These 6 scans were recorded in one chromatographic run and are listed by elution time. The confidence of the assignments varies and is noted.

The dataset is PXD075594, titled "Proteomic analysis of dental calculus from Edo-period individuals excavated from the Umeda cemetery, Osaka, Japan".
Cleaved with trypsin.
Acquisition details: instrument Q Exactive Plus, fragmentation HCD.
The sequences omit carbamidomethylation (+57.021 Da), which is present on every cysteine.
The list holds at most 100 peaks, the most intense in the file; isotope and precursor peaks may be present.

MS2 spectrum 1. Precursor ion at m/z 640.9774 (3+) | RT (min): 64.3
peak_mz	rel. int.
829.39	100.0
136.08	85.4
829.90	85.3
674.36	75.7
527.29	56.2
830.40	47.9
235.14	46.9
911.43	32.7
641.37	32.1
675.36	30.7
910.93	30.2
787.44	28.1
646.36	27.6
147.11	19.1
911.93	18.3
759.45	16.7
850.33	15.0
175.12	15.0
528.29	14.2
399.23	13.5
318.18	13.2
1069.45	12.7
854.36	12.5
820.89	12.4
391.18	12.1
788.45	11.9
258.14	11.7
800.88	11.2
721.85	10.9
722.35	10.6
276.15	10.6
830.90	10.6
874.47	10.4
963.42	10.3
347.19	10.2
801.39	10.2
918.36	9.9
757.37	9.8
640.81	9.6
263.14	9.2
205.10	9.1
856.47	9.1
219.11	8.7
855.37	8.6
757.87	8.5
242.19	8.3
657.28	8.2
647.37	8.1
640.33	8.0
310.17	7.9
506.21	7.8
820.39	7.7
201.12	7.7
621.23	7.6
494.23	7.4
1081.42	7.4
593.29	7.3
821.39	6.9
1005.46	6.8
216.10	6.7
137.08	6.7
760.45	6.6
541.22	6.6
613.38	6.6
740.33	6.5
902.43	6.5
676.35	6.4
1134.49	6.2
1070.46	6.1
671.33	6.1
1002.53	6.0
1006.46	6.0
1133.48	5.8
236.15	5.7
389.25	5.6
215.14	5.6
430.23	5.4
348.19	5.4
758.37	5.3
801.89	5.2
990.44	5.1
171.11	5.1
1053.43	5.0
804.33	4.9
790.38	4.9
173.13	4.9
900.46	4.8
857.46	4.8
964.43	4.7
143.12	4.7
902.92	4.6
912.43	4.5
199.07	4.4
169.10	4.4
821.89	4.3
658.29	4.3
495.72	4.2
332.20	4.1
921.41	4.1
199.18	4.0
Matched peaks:
| m/z | ion |
|---|---|
| 175.12 | y1 +R |
| 389.25 | y3 +IT |
| 671.33 | y10 2+ |
| 721.85 | y11 2+ +T |
| 757.37 | y12 2+ +A |
| 800.88 | y13 2+ +S |
| 829.39 | y14 2+ +G |
| 910.93 | y15 2+ +Y |
| 263.14 | b2 +VY |
| 900.46 | y7-NH3 |
| 820.39 | y14-H2O 2+ |
| 820.89 | y14-NH3 2+ |
| 235.14 | a2 |
| 216.10 | int(GSA) |
| 136.08 | imm Y |
| 137.08 | imm Y isotope |
| 236.15 | a2 isotope |
| 722.35 | y11 2+ isotope |
| 757.87 | y12 2+ isotope |
| 758.37 | y12 2+ 2nd isotope |
| 801.39 | y13 2+ isotope |
| 801.89 | y13 2+ 2nd isotope |
| 821.39 | y14-NH3 2+ isotope |
| 821.89 | y14-NH3 2+ 2nd isotope |
| 829.90 | y14 2+ isotope |
| 830.40 | y14 2+ 2nd isotope |
| 830.90 | y14 2+ 3rd isotope |
| 911.43 | y15 2+ isotope |
| 911.93 | y15 2+ 2nd isotope |
| 912.43 | y15 2+ 3rd isotope |
Interpretation: VYGSATFNYNREEITR via the M+1 peak, 90%
Intensity explained: 45%
Bond coverage: 8 of 15
Neutral mass: 1919.910 Da (M+1 peak)

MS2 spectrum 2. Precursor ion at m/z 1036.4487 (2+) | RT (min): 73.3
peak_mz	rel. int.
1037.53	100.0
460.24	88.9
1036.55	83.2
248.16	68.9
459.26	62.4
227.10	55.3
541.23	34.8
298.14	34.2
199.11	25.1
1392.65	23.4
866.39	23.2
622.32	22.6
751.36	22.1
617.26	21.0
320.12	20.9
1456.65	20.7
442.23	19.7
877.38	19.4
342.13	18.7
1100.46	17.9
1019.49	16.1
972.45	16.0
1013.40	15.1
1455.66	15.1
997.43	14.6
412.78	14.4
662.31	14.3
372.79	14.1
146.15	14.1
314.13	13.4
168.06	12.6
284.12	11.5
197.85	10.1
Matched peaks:
| m/z | ion |
|---|---|
| 248.16 | y2 +TK |
| 459.26 | y4 +PN |
| 622.32 | y5 +Y |
| 751.36 | y6 +Q[+0.9840] |
| 866.39 | y7 +N[+0.9840] |
| 1100.46 | y9 +SM[+15.9949] |
| 1455.66 | y13 |
| 320.12 | b3 +GFD |
| 617.26 | b6 +PEA |
| 972.45 | b10 |
| 442.23 | y4-NH3 |
| 199.11 | int(PE-CO) |
| 227.10 | int(PE) |
| 298.14 | int(PEA) |
| 342.13 | int(DPE) |
| 1456.65 | y13 isotope |
Interpretation: GFDPEAGANLSM[+15.9949]N[+0.9840]Q[+0.9840]YPNTK, 90%; alternatively GFDPEAGANLSM[+15.9949]N[+0.9840]QYPN[+0.9840]TK, 10%
Localization is not certain.
Intensity explained: 48%
Bond coverage: 8 of 18
Neutral mass: 2070.883 Da

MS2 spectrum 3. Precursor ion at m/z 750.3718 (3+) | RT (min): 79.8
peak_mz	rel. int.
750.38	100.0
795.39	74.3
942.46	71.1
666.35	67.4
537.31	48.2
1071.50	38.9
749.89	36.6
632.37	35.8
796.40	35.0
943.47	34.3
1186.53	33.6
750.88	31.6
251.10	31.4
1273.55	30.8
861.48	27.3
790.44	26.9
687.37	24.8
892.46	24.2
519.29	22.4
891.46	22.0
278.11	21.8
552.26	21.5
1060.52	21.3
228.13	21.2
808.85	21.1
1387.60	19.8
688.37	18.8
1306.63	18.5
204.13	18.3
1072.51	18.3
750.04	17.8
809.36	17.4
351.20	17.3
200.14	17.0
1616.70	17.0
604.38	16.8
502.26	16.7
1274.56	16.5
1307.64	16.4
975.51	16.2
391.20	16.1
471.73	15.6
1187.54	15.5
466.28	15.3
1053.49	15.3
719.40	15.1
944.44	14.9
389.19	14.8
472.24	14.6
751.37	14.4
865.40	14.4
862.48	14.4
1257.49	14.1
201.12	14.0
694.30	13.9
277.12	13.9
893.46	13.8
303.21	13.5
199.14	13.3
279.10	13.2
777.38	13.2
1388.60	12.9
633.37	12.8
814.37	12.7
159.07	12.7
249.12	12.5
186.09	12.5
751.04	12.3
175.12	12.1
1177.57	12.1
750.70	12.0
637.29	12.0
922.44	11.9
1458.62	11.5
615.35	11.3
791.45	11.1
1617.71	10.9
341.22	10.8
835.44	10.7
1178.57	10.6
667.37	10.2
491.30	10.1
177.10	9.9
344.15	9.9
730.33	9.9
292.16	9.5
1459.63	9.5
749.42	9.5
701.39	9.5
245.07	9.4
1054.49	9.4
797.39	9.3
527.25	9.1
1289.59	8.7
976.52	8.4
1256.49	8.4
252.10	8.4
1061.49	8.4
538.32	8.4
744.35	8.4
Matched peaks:
| m/z | ion |
|---|---|
| 303.21 | y2 +RK |
| 466.28 | y3 +Y |
| 537.31 | y4 +A |
| 666.35 | y5 +E |
| 795.39 | y6 +E |
| 942.46 | y7 +F |
| 471.73 | y7 2+ |
| 1071.50 | y8 +E |
| 1186.53 | y9 +D |
| 1273.55 | y10 +S |
| 637.29 | y10 2+ |
| 1387.60 | y11 +N |
| 694.30 | y11 2+ |
| 1458.62 | y12 +A |
| 1616.70 | y14 +SA |
| 808.85 | y14 2+ |
| 865.40 | y15 2+ +I |
| 292.16 | b2 +KY |
| 519.29 | b4 +NL |
| 632.37 | b5 +I |
| 719.40 | b6 +S |
| 790.44 | b7 +A |
| 861.48 | b8 +A |
| 975.51 | b9 +N |
| 1177.57 | b11 +SD |
| 1306.63 | b12 +E |
| 777.38 | y6-H2O |
| 389.19 | y6-H2O 2+ |
| 1053.49 | y8-H2O |
| 527.25 | y8-H2O 2+ |
| 502.26 | b4-NH3 |
| 615.35 | b5-NH3 |
| 701.39 | b6-H2O |
| 351.20 | b6-H2O 2+ |
| 1289.59 | b12-NH3 |
| 491.30 | a4 |
| 604.38 | a5 |
| 744.35 | precursor-NH3 3+ |
| 159.07 | int(SA) |
| 186.09 | int(AN) |
| 200.14 | int(NL-CO) |
| 201.12 | int(IS) |
| 228.13 | int(NL) |
| 245.07 | int(DE) |
| 249.12 | int(EF-CO) |
| 277.12 | int(EF) |
| 278.11 | int(YN) |
| 341.22 | int(NLI) |
| 344.15 | int(SAAN) |
| 391.20 | int(YNL) |
| 472.24 | y7 2+ isotope |
| 538.32 | y4 isotope |
| 633.37 | b5 isotope |
| 791.45 | b7 isotope |
| 796.40 | y6 isotope |
| 809.36 | y14 2+ isotope |
| 862.48 | b8 isotope |
| 943.47 | y7 isotope |
| 976.52 | b9 isotope |
| 1054.49 | y8-H2O isotope |
| 1072.51 | y8 isotope |
| 1178.57 | b11 isotope |
| 1187.54 | y9 isotope |
| 1274.56 | y10 isotope |
| 1307.64 | b12 isotope |
| 1388.60 | y11 isotope |
| 1459.63 | y12 isotope |
| 1617.71 | y14 isotope |
Interpretation: KYNLISAANSDEFEEAYRK via the M+1 peak, 99%
Intensity explained: 69%
Bond coverage: 15 of 18
Neutral mass: 2248.094 Da (M+1 peak)

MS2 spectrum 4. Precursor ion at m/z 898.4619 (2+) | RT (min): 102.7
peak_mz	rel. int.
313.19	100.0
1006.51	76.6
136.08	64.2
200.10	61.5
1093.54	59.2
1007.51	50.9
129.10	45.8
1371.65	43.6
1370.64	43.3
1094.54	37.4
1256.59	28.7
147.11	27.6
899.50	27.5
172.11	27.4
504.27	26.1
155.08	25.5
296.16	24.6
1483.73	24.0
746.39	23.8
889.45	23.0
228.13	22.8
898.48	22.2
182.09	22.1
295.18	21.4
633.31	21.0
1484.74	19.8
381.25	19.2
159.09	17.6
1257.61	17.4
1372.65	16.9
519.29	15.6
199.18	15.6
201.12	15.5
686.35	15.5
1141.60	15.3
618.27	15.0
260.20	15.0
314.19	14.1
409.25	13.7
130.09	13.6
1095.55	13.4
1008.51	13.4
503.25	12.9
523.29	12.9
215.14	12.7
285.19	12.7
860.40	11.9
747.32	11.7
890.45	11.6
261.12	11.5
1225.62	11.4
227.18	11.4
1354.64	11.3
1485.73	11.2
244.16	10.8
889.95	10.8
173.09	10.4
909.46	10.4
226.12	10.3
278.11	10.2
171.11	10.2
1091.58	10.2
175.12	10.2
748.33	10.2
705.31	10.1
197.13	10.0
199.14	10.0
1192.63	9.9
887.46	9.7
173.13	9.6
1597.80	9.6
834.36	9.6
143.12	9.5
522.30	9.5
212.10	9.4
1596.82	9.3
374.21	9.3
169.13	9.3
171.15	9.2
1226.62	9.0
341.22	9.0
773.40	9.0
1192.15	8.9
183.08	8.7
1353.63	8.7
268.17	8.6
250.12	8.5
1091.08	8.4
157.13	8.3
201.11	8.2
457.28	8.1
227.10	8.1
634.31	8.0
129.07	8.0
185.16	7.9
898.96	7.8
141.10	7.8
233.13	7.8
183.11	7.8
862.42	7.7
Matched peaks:
| m/z | ion |
|---|---|
| 147.11 | y1 +K |
| 260.20 | y2 +I |
| 504.27 | y4 +DQ[+0.9840] |
| 633.31 | y5 +E |
| 746.39 | y6 +L |
| 909.46 | y7 +Y |
| 1006.51 | y8 +P |
| 1093.54 | y9 +S |
| 1256.59 | y10 +Y |
| 1370.64 | y11 +N |
| 1483.73 | y12 +I |
| 1596.82 | y13 +L |
| 200.10 | b2 +QA |
| 313.19 | b3 +L |
| 887.46 | b8 |
| 129.10 | y1-H2O |
| 130.09 | y1-NH3 |
| 1353.63 | y11-NH3 |
| 182.09 | b2-H2O |
| 183.08 | b2-NH3 |
| 295.18 | b3-H2O |
| 296.16 | b3-NH3 |
| 409.25 | b4-NH3 |
| 522.30 | b5-H2O |
| 523.29 | b5-NH3 |
| 686.35 | b6-NH3 |
| 172.11 | a2 |
| 285.19 | a3 |
| 889.45 | precursor-H2O 2+ |
| 199.18 | int(LI-CO) |
| 227.18 | int(LI) |
| 228.13 | int(IN) |
| 233.13 | int(PY-CO) |
| 250.12 | int(NY-CO) |
| 261.12 | int(PY) |
| 278.11 | int(NY) |
| 341.22 | int(LIN) |
| 374.21 | int(PYL) |
| 747.32 | int(PYLEDQ[+0.9840]) |
| 136.08 | imm Y |
| 201.11 | b2 isotope |
| 314.19 | b3 isotope |
| 634.31 | y5 isotope |
| 748.33 | int(PYLEDQ[+0.9840]) isotope |
| 889.95 | precursor-H2O 2+ isotope |
| 890.45 | precursor-H2O 2+ 2nd isotope |
| 1007.51 | y8 isotope |
| 1008.51 | y8 2nd isotope |
| 1094.54 | y9 isotope |
| 1095.55 | y9 2nd isotope |
| 1354.64 | y11-NH3 isotope |
| 1371.65 | y11 isotope |
| 1372.65 | y11 2nd isotope |
| 1484.74 | y12 isotope |
| 1485.73 | y12 2nd isotope |
Interpretation: QALINYSPYLEDQ[+0.9840]IK, 99%
Intensity explained: 71%
Bond coverage: 12 of 14
Neutral mass: 1794.909 Da

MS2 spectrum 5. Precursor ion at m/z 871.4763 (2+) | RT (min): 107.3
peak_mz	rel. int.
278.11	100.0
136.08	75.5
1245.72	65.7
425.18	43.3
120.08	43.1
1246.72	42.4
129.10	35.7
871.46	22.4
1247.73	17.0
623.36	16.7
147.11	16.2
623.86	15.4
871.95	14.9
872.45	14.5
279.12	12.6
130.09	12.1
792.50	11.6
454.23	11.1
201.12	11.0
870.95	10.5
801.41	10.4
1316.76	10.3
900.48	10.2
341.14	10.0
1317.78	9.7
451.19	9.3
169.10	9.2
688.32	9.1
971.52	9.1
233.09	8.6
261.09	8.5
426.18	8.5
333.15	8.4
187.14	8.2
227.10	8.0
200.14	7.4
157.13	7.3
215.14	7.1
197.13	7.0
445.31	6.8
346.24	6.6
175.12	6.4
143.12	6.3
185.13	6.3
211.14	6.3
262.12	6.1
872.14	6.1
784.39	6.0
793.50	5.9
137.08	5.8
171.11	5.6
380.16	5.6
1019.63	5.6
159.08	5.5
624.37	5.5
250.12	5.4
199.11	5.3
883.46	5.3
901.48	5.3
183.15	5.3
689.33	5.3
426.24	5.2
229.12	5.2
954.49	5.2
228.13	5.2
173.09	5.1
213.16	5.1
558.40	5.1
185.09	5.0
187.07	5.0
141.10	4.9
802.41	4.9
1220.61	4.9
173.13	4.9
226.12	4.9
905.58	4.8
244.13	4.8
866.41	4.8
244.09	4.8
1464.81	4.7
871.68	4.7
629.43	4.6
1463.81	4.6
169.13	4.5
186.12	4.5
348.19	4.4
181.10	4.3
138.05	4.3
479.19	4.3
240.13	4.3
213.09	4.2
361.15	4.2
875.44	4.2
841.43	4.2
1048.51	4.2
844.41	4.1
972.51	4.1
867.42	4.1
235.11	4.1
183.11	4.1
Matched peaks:
| m/z | ion |
|---|---|
| 147.11 | y1 +K |
| 346.24 | y3 +AK |
| 445.31 | y4 +V |
| 558.40 | y5 +L |
| 629.43 | y6 +A |
| 792.50 | y7 +Y |
| 905.58 | y8 +I |
| 1019.63 | y9 +N |
| 1245.72 | y11 +PE |
| 623.36 | y11 2+ |
| 1316.76 | y12 +A |
| 1463.81 | y13 +F |
| 278.11 | b2 +YN |
| 425.18 | b3 +F |
| 129.10 | y1-H2O |
| 130.09 | y1-NH3 |
| 261.09 | b2-NH3 |
| 479.19 | b4-NH3 |
| 250.12 | a2 |
| 141.10 | int(AP-CO) |
| 143.12 | int(VA-CO) |
| 157.13 | int(AL-CO) |
| 169.10 | int(AP) |
| 171.11 | int(VA) |
| 185.13 | int(AL) |
| 199.11 | int(PE-CO) |
| 200.14 | int(AK) |
| 213.16 | int(LV) |
| 227.10 | int(PE) |
| 228.13 | int(NI) |
| 235.11 | int(YA) |
| 244.09 | int(EN) |
| 262.12 | int(NF) |
| 341.14 | int(PEN) |
| 348.19 | int(IYA) |
| 454.23 | int(PENI) |
| 120.08 | imm F |
| 136.08 | imm Y |
| 137.08 | imm Y isotope |
| 279.12 | b2 isotope |
| 426.18 | b3 isotope |
| 623.86 | y11 2+ isotope |
| 624.37 | y11 2+ 2nd isotope |
| 793.50 | y7 isotope |
| 1246.72 | y11 isotope |
| 1247.73 | y11 2nd isotope |
| 1464.81 | y13 isotope |
Interpretation: YNFAPENIYALVAKK via the M+1 peak, 90%
Intensity explained: 67%
Bond coverage: 11 of 14
Neutral mass: 1740.938 Da (M+1 peak)

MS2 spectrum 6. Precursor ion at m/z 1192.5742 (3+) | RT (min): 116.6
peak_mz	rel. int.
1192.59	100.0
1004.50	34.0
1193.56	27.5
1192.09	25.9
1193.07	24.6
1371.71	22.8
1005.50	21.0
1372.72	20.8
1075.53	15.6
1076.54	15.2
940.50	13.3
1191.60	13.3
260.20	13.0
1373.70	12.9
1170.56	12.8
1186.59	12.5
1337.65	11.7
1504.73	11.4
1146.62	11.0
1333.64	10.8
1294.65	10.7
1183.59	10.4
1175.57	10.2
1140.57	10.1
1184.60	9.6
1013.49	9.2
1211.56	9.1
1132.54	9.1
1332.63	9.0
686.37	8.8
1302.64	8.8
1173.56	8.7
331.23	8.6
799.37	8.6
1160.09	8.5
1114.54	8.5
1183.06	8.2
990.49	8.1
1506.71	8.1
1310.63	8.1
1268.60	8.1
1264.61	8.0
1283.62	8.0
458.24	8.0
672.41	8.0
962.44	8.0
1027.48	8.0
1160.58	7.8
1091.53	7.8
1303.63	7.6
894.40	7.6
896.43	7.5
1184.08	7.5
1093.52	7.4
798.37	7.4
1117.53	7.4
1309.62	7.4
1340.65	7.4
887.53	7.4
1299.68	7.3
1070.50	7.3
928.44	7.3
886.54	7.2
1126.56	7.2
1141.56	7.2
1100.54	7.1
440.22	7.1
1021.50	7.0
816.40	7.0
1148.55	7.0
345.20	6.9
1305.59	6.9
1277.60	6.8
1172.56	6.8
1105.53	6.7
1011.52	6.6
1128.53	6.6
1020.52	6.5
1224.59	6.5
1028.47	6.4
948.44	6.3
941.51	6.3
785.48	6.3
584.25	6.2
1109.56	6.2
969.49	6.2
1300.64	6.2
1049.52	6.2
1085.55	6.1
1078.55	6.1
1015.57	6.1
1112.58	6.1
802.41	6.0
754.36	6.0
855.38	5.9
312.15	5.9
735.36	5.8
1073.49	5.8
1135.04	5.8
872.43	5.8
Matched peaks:
| m/z | ion |
|---|---|
| 260.20 | y2 +LK |
| 1004.50 | y9 |
| 1075.53 | y10 +A |
| 1332.63 | y12 +EQ |
| 1504.73 | y14 +TA |
| 816.40 | b7 |
| 1027.48 | b9 +NP |
| 1128.53 | b10 +T |
| 940.50 | y9-CH4SO |
| 1186.59 | y11-NH3 |
| 584.25 | b5-H2O |
| 798.37 | b7-H2O |
| 799.37 | b7-NH3 |
| 1100.54 | a10 |
| 1170.56 | precursor-CH4SO 3+ |
| 458.24 | int(FNPV) |
| 941.51 | y9-CH4SO isotope |
| 1005.50 | y9 isotope |
| 1028.47 | b9 isotope |
| 1076.54 | y10 isotope |
| 1333.64 | y12 isotope |
Interpretation: ECVNVTINPTQFNPVQN[+0.9840]LTAEQAPNSM[+15.9949]DAILK via the M+2 peak, 20%; alternatively ECVNVTINPTQFN[+0.9840]PVQNLTAEQAPNSM[+15.9949]DAILK via the M+2 peak, 20%; alternatively ECVNVTIN[+0.9840]PTQFNPVQNLTAEQAPNSM[+15.9949]DAILK via the M+2 peak, 5%; alternatively ECVNVTINPTQFNPVQ[+0.9840]NLTAEQAPNSM[+15.9949]DAILK via the M+2 peak, 5%
Neutral mass: 3574.701 Da (M+2 peak)